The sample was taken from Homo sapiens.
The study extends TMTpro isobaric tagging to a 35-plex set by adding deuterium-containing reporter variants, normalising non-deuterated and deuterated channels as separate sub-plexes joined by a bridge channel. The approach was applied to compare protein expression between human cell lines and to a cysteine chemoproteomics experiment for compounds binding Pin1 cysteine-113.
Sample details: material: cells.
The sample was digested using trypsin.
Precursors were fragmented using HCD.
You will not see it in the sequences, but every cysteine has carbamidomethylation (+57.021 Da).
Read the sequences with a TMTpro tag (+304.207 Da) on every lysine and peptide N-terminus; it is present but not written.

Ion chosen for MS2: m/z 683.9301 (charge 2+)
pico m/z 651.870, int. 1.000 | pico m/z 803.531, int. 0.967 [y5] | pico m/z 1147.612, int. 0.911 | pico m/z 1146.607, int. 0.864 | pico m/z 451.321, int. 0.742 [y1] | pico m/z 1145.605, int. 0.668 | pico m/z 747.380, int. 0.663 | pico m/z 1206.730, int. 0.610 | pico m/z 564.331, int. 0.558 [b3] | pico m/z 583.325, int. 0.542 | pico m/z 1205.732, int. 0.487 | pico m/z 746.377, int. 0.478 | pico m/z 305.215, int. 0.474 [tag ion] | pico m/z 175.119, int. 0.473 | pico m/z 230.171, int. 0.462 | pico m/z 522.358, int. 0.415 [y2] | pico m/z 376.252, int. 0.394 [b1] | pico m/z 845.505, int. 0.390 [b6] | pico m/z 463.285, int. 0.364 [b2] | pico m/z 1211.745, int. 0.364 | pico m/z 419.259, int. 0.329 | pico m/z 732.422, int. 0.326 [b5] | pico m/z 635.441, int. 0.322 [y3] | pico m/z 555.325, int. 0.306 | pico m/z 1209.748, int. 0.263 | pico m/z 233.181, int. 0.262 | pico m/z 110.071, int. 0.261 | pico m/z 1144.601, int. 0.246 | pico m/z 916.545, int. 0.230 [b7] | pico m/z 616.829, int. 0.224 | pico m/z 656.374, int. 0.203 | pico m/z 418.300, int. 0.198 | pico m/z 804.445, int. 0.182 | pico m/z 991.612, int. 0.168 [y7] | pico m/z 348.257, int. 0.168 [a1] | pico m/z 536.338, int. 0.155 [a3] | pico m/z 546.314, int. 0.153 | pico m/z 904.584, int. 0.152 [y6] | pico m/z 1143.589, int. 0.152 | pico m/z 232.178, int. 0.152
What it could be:
* ASTPALAK (confident, 99%)
Molecular formula: C49[13C]14H109N11[15N]4O17 | Mass error: -1.5 ppm | Intensity explained: 36% | Source protein: Coiled-coil domain-containing protein 71 (CCDC71, Q8IV32) | Location: 128-135 | Protein's organism: Homo sapiens | Measured neutral mass: 1365.846 Da | Residues the ladder does not order: P4-A5